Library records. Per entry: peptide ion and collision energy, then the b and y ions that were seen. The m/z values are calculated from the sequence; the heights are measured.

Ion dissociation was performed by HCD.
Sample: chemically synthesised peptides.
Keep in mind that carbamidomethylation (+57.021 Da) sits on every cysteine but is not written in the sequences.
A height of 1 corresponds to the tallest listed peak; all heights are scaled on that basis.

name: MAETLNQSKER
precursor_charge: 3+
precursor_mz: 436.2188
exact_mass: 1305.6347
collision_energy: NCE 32
x: [175.119, 203.085, 304.162, 324.177, 381.199, 432.257, 437.741, 488.265, 519.289, 552.786, 588.304, 647.347, 660.302, 761.390, 874.474, 975.522]
relInt: [0.62, 0.25, 0.20, 0.05, 0.26, 0.19, 0.26, 0.46, 0.57, 0.25, 0.42, 0.55, 0.13, 1.00, 0.38, 0.29]
ann: ["y1", "b2", "y2", "y5(2+)", "y6(2+)", "y3", "y7(2+)", "y8(2+)", "y4", "y9(2+)", "y10(2+)", "y5", "b6", "y6", "y7", "y8"]

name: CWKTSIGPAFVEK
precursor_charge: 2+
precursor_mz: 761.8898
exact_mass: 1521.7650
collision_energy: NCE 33
x: [147.113, 276.155, 347.117, 375.224, 465.729, 475.212, 501.247, 522.292, 574.781, 576.260, 588.835, 593.329, 663.292, 690.382, 747.404, 776.376, 833.397, 860.488, 947.520, 1001.487, 1048.567, 1148.556, 1176.662]
relInt: [0.42, 0.38, 0.70, 0.33, 0.04, 0.15, 0.14, 0.28, 0.10, 0.21, 0.18, 0.04, 0.15, 0.38, 1.00, 0.16, 0.12, 0.27, 0.53, 0.17, 0.98, 0.14, 0.54]
ann: ["y1", "y2", "b2", "y3", "b8(2+)", "b3", "b9(2+)", "y4", "b10(2+)", "b4", "y11(2+)", "y5", "b5", "y6", "y7", "b6", "b7", "y8", "y9", "b9", "y10", "b10", "y11"]

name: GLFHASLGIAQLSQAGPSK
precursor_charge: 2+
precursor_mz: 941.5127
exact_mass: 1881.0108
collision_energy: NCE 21
x: [782.926, 986.527, 1156.632, 1356.748]
relInt: [0.50, 0.50, 1.00, 0.50]
ann: ["y16(2+)", "y10", "y12", "y14"]

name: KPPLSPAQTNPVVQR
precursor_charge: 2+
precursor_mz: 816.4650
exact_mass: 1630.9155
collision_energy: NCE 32
x: [175.119, 226.155, 303.178, 402.246, 436.292, 523.324, 555.307, 598.367, 598.823, 703.891, 712.410, 752.418, 813.458, 941.516, 1012.553, 1034.563, 1109.606, 1196.638, 1309.722, 1406.775, 1503.828]
relInt: [0.06, 0.10, 0.03, 0.02, 0.04, 0.06, 0.03, 0.06, 0.03, 0.09, 0.02, 1.00, 0.05, 0.03, 0.03, 0.01, 0.38, 0.15, 0.06, 0.33, 0.02]
ann: ["y1", "b2", "y2", "y3", "b4", "b5", "y10(2+)", "y5", "y11(2+)", "y13(2+)", "y6", "y14(2+)", "y7", "y8", "y9", "b10", "y10", "y11", "y12", "y13", "y14"]

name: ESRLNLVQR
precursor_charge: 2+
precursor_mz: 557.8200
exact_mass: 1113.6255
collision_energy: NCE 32
x: [175.119, 217.082, 303.178, 357.201, 373.183, 402.246, 449.783, 486.267, 493.299, 515.330, 600.310, 629.373, 713.394, 742.457, 812.462, 940.521]
relInt: [0.44, 0.02, 0.11, 0.02, 0.07, 0.11, 0.03, 0.01, 1.00, 0.12, 0.08, 0.23, 0.19, 0.25, 0.25, 0.18]
ann: ["y1", "b2", "y2", "b6(2+)", "b3", "y3", "y7(2+)", "b4", "y8(2+)", "y4", "b5", "y5", "b6", "y6", "b7", "b8"]